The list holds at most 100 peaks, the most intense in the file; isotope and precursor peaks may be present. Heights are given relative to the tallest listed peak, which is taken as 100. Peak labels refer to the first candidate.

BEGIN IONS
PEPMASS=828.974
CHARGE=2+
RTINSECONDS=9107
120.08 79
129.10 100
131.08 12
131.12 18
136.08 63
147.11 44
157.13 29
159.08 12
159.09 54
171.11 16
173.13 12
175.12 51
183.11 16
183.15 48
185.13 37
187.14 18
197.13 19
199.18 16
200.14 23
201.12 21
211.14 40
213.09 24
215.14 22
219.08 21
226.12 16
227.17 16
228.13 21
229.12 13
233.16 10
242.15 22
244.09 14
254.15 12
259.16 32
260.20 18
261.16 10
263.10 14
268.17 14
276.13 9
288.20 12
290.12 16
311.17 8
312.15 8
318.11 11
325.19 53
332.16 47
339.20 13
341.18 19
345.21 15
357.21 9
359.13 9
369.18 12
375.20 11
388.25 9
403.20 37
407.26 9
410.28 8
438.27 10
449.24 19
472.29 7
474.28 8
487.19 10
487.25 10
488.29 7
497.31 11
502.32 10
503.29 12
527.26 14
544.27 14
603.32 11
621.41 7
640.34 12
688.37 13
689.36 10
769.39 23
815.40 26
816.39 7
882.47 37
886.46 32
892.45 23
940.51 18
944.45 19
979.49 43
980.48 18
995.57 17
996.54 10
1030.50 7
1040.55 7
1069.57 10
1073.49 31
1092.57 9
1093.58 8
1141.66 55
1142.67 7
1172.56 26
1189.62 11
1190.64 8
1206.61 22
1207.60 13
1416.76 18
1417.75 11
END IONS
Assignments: 147.11 y1, 260.20 y2, 502.32 y4, 1141.66 y9, 185.13 b2, 332.16 b3, 403.20 b4, 129.10 y1-H2O, 268.17 b3-CH4SO, 339.20 b4-CH4SO, 157.13 a2, 375.20 a4, 159.09 W immonium, 1142.67 y9 M+1
Top hit: LAM(ox)AIPDKWIELLK
Posterior probability: 0.99
Competing matches: none close
PTMs: oxidation on M3; Chemical formula: C78H129N17O20S; Matched intensity: 24%; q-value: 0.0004; Residues whose order the peaks leave open: L1-A2, P6-I10, E11-L12
Another precursor seems to contribute: DGWQVEEPDEWLR [z=2] - 175.12 y1, 288.20 y2, 359.13 b3, 474.28 y3, 487.19 b4, 603.32 y4, 815.40 y6, 944.45 y7, 1073.49 y8, 1172.56 y9

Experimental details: Species of origin: Schistosoma mansoni. Conditions of this sample: material: male posterior third (back end); time: adult, 45 days after mouse infection; sex: male. Enzyme used for proteolysis: trypsin.